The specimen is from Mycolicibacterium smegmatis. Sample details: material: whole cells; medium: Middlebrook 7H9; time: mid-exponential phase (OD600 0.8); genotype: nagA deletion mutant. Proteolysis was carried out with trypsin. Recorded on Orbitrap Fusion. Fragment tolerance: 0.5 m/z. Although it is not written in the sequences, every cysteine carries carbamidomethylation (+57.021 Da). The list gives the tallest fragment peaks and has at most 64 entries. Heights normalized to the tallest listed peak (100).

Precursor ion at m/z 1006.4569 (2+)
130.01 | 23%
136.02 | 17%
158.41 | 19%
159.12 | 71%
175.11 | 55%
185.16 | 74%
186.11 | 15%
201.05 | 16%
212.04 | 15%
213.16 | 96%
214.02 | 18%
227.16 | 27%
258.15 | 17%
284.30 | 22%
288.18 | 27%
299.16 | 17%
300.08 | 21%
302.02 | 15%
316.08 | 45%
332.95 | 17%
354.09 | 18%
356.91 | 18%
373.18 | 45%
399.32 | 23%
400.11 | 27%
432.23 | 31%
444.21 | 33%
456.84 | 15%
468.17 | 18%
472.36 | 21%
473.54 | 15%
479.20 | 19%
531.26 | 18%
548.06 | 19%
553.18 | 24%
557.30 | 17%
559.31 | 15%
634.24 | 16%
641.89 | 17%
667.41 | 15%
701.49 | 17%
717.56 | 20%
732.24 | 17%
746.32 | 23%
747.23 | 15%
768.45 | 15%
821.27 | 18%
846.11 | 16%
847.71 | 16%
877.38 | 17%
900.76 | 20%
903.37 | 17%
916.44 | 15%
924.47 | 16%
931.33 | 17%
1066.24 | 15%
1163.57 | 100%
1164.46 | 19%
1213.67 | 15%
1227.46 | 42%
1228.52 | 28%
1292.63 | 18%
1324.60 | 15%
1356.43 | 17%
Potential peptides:
  VIADWAEPDATM(ox)TGFSER (prob. 90%)
PTMs: oxidation on M12 | Molecular formula: C87H130N22O31S | Theoretical neutral mass: 2010.8993 Da | Precursor error: -0.0 ppm | Share of listed intensity explained: 31% | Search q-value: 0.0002 | From protein: Acylphosphatase (acyP, A0QV24) | Protein positions: 81-98
Assigned peaks:
159.12: immonium W
175.11: y1
185.16: a2
213.16: b2
284.30: b3
373.18: y3-H2O
399.32: b4
557.30: a5
1227.46: y11
1228.52: y11 M+1
1356.43: y12